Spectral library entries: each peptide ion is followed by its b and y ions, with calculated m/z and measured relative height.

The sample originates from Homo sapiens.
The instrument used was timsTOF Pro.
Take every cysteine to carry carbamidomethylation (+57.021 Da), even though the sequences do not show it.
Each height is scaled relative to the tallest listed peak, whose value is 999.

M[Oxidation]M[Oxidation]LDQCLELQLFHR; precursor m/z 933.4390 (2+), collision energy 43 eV
1. Masse 295.078 Int. 357 <b(2)>
2. Masse 312.178 Int. 430 <y(2)>
3. Masse 408.162 Int. 290 <b(3)>
4. Masse 459.246 Int. 874 <y(3)>
5. Masse 523.189 Int. 999 <b(4)>
6. Masse 572.330 Int. 410 <y(4)>
7. Masse 651.248 Int. 179 <b(5)>
8. Masse 700.389 Int. 400 <y(5)>
9. Masse 811.278 Int. 343 <b(6)>
10. Masse 813.473 Int. 198 <y(6)>
11. Masse 924.362 Int. 116 <b(7)>
12. Masse 942.516 Int. 121 <y(7)>
13. Masse 1053.405 Int. 265 <b(8)>
14. Masse 1055.600 Int. 53 <y(8)>
15. Masse 1166.489 Int. 183 <b(9)>
16. Masse 1215.630 Int. 270 <y(9)>
17. Masse 1343.689 Int. 236 <y(10)>
18. Masse 1407.632 Int. 212 <b(11)>
19. Masse 1458.716 Int. 425 <y(11)>

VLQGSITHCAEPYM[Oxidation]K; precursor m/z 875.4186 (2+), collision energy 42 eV
1. Masse 398.240 Int. 999 <b(4)>
2. Masse 485.272 Int. 649 <b(5)>
3. Masse 554.264 Int. 774 <y(4)>
4. Masse 914.375 Int. 712 <y(7)>
5. Masse 996.493 Int. 262 <b(9)>
6. Masse 1152.481 Int. 462 <y(9)>

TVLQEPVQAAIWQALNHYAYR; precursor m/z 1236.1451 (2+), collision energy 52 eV
1. Masse 314.207 Int. 220 <b(3)>
2. Masse 338.182 Int. 390 <y(2)>
3. Masse 409.219 Int. 220 <y(3)>
4. Masse 442.266 Int. 450 <b(4)>
5. Masse 571.309 Int. 749 <b(5)>
6. Masse 572.283 Int. 290 <y(4)>
7. Masse 668.361 Int. 999 <b(6)>
8. Masse 709.342 Int. 519 <y(5)>
9. Masse 823.385 Int. 280 <y(6)>
10. Masse 895.488 Int. 250 <b(8)>
11. Masse 966.525 Int. 110 <b(9)>
12. Masse 1007.506 Int. 400 <y(8)>
13. Masse 1135.564 Int. 100 <y(9)>
14. Masse 1150.647 Int. 629 <b(11)>
15. Masse 1321.644 Int. 460 <y(10)>
16. Masse 1576.802 Int. 420 <y(13)>

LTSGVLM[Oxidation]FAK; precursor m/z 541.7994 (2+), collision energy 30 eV
1. Masse 218.150 Int. 642 <y(2)>
2. Masse 359.193 Int. 491 <b(4)>
3. Masse 365.218 Int. 491 <y(3)>
4. Masse 458.261 Int. 595 <b(5)>
5. Masse 512.254 Int. 801 <y(4)>
6. Masse 625.338 Int. 999 <y(5)>
7. Masse 724.406 Int. 230 <y(6)>
8. Masse 781.428 Int. 738 <y(7)>
9. Masse 868.460 Int. 523 <y(8)>
10. Masse 969.507 Int. 476 <y(9)>

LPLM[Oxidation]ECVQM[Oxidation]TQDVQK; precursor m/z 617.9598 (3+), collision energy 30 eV
1. Masse 374.240 Int. 312 <y(3)>
2. Masse 471.264 Int. 999 <b(4)>
3. Masse 497.237 Int. 899 <y(8)(2+)>
4. Masse 617.325 Int. 599 <y(5)>
5. Masse 718.373 Int. 137 <y(6)>
6. Masse 760.337 Int. 737 <b(6)>
7. Masse 859.405 Int. 250 <b(7)>
8. Masse 865.408 Int. 287 <y(7)>
9. Masse 869.894 Int. 724 <y(14)(2+)>
10. Masse 1363.605 Int. 262 <b(11)>

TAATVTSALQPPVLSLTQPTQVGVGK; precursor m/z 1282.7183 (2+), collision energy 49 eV
1. Masse 545.293 Int. 565 <b(6)>
2. Masse 703.362 Int. 683 <b(8)>
3. Masse 785.452 Int. 986 <y(8)>
4. Masse 816.446 Int. 868 <b(9)>
5. Masse 944.505 Int. 894 <b(10)>
6. Masse 1014.558 Int. 302 <y(10)>
7. Masse 1041.557 Int. 302 <b(11)>
8. Masse 1214.674 Int. 999 <y(12)>
9. Masse 1620.932 Int. 289 <y(16)>

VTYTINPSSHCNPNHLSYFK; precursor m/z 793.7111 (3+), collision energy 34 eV
1. Masse 364.187 Int. 500 <b(3)>
2. Masse 465.234 Int. 616 <b(4)>
3. Masse 544.277 Int. 337 <y(4)>
4. Masse 657.361 Int. 128 <y(5)>
5. Masse 692.361 Int. 267 <b(6)>
6. Masse 708.828 Int. 859 <y(11)(2+)>
7. Masse 794.420 Int. 697 <y(6)>
8. Masse 795.860 Int. 128 <y(13)(2+)>
9. Masse 844.386 Int. 755 <y(14)(2+)>
10. Masse 901.407 Int. 302 <y(15)(2+)>
11. Masse 957.949 Int. 801 <y(16)(2+)>
12. Masse 1005.515 Int. 616 <y(8)>
13. Masse 1008.473 Int. 999 <y(17)(2+)>
14. Masse 1090.005 Int. 546 <y(18)(2+)>
15. Masse 1140.529 Int. 569 <y(19)(2+)>

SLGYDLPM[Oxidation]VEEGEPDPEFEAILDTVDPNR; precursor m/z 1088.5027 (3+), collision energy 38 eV
1. Masse 289.162 Int. 621 <y(2)>
2. Masse 386.215 Int. 468 <y(3)>
3. Masse 421.208 Int. 397 <b(4)>
4. Masse 501.242 Int. 999 <y(4)>
5. Masse 536.235 Int. 275 <b(5)>
6. Masse 557.299 Int. 301 <y(10)(2+)>
7. Masse 600.310 Int. 448 <y(5)>
8. Masse 621.820 Int. 237 <y(11)(2+)>
9. Masse 649.319 Int. 301 <b(6)>
10. Masse 695.354 Int. 218 <y(12)(2+)>
11. Masse 701.358 Int. 512 <y(6)>
12. Masse 746.372 Int. 391 <b(7)>
13. Masse 808.402 Int. 448 <y(14)(2+)>
14. Masse 816.385 Int. 563 <y(7)>
15. Masse 893.407 Int. 448 <b(8)>
16. Masse 914.442 Int. 403 <y(16)(2+)>
17. Masse 929.469 Int. 301 <y(8)>
18. Masse 992.476 Int. 147 <b(9)>
19. Masse 1042.553 Int. 141 <y(9)>
20. Masse 1071.995 Int. 487 <y(19)(2+)>
21. Masse 1121.518 Int. 288 <b(10)>
22. Masse 1242.632 Int. 295 <y(11)>
23. Masse 1250.561 Int. 141 <b(11)>
24. Masse 1259.568 Int. 340 <y(22)(2+)>
25. Masse 1307.582 Int. 154 <b(12)>
26. Masse 1389.701 Int. 64 <y(12)>
27. Masse 1436.625 Int. 442 <b(13)>

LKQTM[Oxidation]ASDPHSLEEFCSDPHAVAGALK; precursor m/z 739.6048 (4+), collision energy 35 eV
1. Masse 242.186 Int. 226 <b(2)>
2. Masse 260.197 Int. 253 <y(2)>
3. Masse 370.245 Int. 315 <b(3)>
4. Masse 383.732 Int. 315 <y(8)(2+)>
5. Masse 388.255 Int. 280 <y(4)>
6. Masse 432.259 Int. 999 <y(9)(2+)>
7. Masse 459.293 Int. 213 <y(5)>
8. Masse 471.293 Int. 111 <b(4)>
9. Masse 489.772 Int. 311 <y(10)(2+)>
10. Masse 533.288 Int. 218 <y(11)(2+)>
11. Masse 558.361 Int. 502 <y(6)>
12. Masse 563.271 Int. 528 <b(10)(2+)>
13. Masse 613.303 Int. 311 <y(12)(2+)>
14. Masse 618.328 Int. 49 <b(5)>
15. Masse 629.398 Int. 404 <y(7)>
16. Masse 686.838 Int. 231 <y(13)(2+)>
17. Masse 689.365 Int. 240 <b(6)>
18. Masse 727.851 Int. 293 <b(13)(2+)>
19. Masse 751.359 Int. 280 <y(14)(2+)>
20. Masse 766.457 Int. 298 <y(8)>
21. Masse 815.880 Int. 160 <y(15)(2+)>
22. Masse 863.510 Int. 275 <y(9)>
23. Masse 872.422 Int. 262 <y(16)(2+)>
24. Masse 891.424 Int. 417 <b(8)>
25. Masse 915.938 Int. 200 <y(17)(2+)>
26. Masse 978.537 Int. 244 <y(10)>
27. Masse 984.468 Int. 49 <y(18)(2+)>
28. Masse 988.477 Int. 235 <b(9)>
29. Masse 989.438 Int. 186 <b(17)(2+)>
30. Masse 1032.994 Int. 404 <y(19)(2+)>
31. Masse 1046.951 Int. 311 <b(18)(2+)>
32. Masse 1065.569 Int. 124 <y(11)>
33. Masse 1169.542 Int. 89 <y(22)(2+)>
34. Masse 1225.599 Int. 271 <y(12)>

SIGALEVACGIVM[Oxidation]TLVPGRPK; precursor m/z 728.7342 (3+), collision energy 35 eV
1. Masse 329.182 Int. 547 <b(4)>
2. Masse 442.266 Int. 424 <b(5)>
3. Masse 457.288 Int. 376 <y(4)>
4. Masse 554.341 Int. 999 <y(5)>
5. Masse 571.309 Int. 329 <b(6)>
6. Masse 653.409 Int. 390 <y(6)>
7. Masse 722.394 Int. 322 <y(13)(2+)>
8. Masse 757.913 Int. 800 <y(14)(2+)>
9. Masse 807.447 Int. 335 <y(15)(2+)>
10. Masse 928.510 Int. 438 <y(17)(2+)>
11. Masse 964.029 Int. 267 <y(18)(2+)>
12. Masse 992.540 Int. 404 <y(19)(2+)>